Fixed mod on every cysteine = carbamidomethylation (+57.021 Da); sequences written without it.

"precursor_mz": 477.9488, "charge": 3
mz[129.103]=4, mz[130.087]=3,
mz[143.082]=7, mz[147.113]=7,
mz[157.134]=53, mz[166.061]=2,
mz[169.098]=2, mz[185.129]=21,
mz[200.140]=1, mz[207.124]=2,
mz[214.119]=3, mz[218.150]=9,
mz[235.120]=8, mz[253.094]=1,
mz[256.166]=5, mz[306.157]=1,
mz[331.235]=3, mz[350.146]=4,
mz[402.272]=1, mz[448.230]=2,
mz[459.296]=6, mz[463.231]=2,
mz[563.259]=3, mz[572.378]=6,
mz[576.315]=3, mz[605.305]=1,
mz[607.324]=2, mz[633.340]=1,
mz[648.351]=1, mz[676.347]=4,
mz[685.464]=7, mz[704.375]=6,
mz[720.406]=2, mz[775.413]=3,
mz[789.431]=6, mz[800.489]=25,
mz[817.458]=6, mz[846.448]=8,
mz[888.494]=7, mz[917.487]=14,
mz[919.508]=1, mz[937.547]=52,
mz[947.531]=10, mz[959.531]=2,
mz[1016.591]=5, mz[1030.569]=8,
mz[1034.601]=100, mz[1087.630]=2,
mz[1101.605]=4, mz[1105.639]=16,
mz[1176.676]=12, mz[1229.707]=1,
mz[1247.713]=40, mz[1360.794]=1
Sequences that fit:
1) ALAAAPHDLLGALAK	99%
Mods: none | Chemical formula: C65H110N18O18 | Precursor mass error: +0.0 ppm | Matched intensity: 84% | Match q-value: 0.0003 | Protein match: Pseudouridylate synthase 7 homolog (LOC113495350, A0A7E5VNC8) | Taxon: Trichoplusia ni | Measured neutral mass: 1430.825 Da
Peak labels:
mz[129.103]=4 (y1-H2O), mz[130.087]=3 (y1-NH3),
mz[143.082]=7 (AA internal), mz[147.113]=7 (y1),
mz[157.134]=53 (a2), mz[166.061]=2 (none),
mz[169.098]=2 (AP internal), mz[185.129]=21 (b2),
mz[200.140]=1 (y2-H2O), mz[207.124]=2 (PH-CO internal),
mz[214.119]=3 (AAA internal), mz[218.150]=9 (y2),
mz[235.120]=8 (PH internal), mz[253.094]=1 (HD internal),
mz[256.166]=5 (b3), mz[306.157]=1 (APH internal),
mz[331.235]=3 (y3), mz[350.146]=4 (PHD internal),
mz[402.272]=1 (y4), mz[448.230]=2 (none),
mz[459.296]=6 (y5), mz[463.231]=2 (PHDL internal),
mz[563.259]=3 (none), mz[572.378]=6 (y6),
mz[576.315]=3 (PHDLL internal), mz[605.305]=1 (none),
mz[607.324]=2 (none), mz[633.340]=1 (PHDLLG internal),
mz[648.351]=1 (none), mz[676.347]=4 (none),
mz[685.464]=7 (y7), mz[704.375]=6 (none),
mz[720.406]=2 (none), mz[775.413]=3 (none),
mz[789.431]=6 (none), mz[800.489]=25 (y8),
mz[817.458]=6 (none), mz[846.448]=8 (none),
mz[888.494]=7 (none), mz[917.487]=14 (none),
mz[919.508]=1 (none), mz[937.547]=52 (y9),
mz[947.531]=10 (none), mz[959.531]=2 (none),
mz[1016.591]=5 (y10-H2O), mz[1030.569]=8 (b11),
mz[1034.601]=100 (y10), mz[1087.630]=2 (y11-H2O),
mz[1101.605]=4 (b12), mz[1105.639]=16 (y11),
mz[1176.676]=12 (y12), mz[1229.707]=1 (y13-H2O),
mz[1247.713]=40 (y13), mz[1360.794]=1 (y14)

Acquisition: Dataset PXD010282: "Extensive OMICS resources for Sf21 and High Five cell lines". The study's record names Spodoptera frugiperda and Trichoplusia ni. The sample: strain: High Five; material: cells; extract: tryptic peptides, high pH reversed-phase prefractionated; method: MaxQuant Andromeda peak list, HCD FTMS. Proteolysis was carried out with trypsin. The peak lists were processed by MaxQuant, which moves fragments of known charge to their 1+ m/z.